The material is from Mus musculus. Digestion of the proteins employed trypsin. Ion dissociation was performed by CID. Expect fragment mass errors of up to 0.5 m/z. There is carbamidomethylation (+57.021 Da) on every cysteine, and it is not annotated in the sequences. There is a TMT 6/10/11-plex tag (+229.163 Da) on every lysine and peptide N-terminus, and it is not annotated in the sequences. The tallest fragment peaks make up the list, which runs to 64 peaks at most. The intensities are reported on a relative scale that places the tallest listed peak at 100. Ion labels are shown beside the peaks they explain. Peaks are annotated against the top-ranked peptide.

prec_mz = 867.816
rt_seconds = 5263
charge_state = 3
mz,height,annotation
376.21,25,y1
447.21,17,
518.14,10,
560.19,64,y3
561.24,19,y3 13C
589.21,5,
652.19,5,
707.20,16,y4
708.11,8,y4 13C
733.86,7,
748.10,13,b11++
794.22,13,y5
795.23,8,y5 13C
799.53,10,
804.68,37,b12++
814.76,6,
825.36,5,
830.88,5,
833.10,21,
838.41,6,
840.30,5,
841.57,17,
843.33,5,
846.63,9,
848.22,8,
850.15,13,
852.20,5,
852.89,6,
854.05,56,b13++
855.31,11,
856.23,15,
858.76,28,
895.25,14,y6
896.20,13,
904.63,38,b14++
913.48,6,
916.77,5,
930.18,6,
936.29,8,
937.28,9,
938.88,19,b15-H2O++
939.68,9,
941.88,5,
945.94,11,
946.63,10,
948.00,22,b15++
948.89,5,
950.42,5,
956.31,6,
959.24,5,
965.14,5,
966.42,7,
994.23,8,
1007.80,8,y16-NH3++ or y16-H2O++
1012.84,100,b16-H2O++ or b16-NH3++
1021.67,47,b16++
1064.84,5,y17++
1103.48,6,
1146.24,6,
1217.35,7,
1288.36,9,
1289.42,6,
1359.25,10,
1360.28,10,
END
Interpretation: SRPEFATTDFILVTSFPSK
Match confidence: 0.99
Modifications: only the fixed ones
Elemental formula: C115[13C]8H191N25[15N]2O34
Intensity explained: 56%
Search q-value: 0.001
Source protein: UBX domain-containing protein 2B (Ubxn2b, Q0KL01)
Position in protein: 289-307
Protein's organism: Mus musculus
Residues whose order the peaks leave open: S1-R2, P3-I11, P17-S18